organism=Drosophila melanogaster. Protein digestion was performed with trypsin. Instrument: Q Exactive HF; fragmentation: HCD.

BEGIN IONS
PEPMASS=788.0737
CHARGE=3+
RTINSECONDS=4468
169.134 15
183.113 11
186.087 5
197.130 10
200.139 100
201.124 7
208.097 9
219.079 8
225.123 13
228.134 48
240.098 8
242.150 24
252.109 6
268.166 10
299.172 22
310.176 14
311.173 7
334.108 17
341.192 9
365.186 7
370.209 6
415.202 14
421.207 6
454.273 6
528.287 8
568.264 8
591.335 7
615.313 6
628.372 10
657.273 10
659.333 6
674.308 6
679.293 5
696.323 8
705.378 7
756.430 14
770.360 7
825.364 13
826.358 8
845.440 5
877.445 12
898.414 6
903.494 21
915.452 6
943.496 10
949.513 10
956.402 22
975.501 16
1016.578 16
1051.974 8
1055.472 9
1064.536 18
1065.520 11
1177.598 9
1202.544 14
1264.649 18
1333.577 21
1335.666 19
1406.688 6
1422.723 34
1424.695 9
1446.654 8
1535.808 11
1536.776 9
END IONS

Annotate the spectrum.
y3 +GHK 341.192
y4 +L 454.273
y5 +H 591.335
y6 +N 705.378
y8 +ML 949.513
y9 +D 1064.536
y10 +I 1177.598
y11 +S 1264.649
y12 +A 1335.666
y13 +S 1422.723
y14 +I 1535.808
y16^2 +AM[+15.9949] 877.445
y18^2 +PV 975.501
b2 +NI 228.134
b3 +A 299.172
y12-H2O^2 659.333
y16-CH4SO^2 845.440
y18-CH4SO^2 943.496
a2 200.139
internal-PV-CO 169.134
internal-IS-H2O 183.113
internal-AN 186.087
internal-PV 197.130
internal-IS 201.124
internal-AM[+15.9949] 219.079
internal-NH 252.109
internal-PVA 268.166
internal-NPV 311.173
internal-PVAM[+15.9949] 415.202
internal-PVAM[+15.9949]I 528.287
internal-PVAM[+15.9949]IS 615.313

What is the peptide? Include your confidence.
NIANPVAM[+15.9949]ISASIDMLNHLGHK
Reliability: 0.99
Probably co-isolated: LQQFFNHIMFVMEQEEYK, charge 3, m/z 787.71; its peaks: b2 242.150, y2 310.176, b3 370.209, y4 568.264, y5 696.323, y6 825.364, b7 915.452, y7 956.402, y8 1055.472, y9 1202.544, y10 1333.577